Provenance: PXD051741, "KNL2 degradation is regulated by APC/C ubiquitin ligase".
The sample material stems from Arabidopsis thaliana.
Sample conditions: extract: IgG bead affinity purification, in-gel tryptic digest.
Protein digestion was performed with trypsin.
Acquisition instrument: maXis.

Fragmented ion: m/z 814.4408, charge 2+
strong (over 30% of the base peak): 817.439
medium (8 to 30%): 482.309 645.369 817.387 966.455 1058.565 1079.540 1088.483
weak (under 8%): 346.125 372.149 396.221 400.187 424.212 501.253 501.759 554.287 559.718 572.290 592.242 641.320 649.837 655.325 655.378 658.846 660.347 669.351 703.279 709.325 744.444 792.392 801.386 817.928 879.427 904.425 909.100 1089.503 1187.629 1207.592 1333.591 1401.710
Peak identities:
* 482.309 = y4
* 645.369 = y5
* 744.444 = y6
* 1058.565 = y10
* 1401.710 = y13
Candidate: ILSQQGGEAVYPLPR
ID confidence: 90%
PTMs: none
Elemental formula: C73H118N20O22
Theoretical neutral mass: 1626.8730 Da
Backbone bonds with an ion: 5 of 14
Observed mass: 1626.867 Da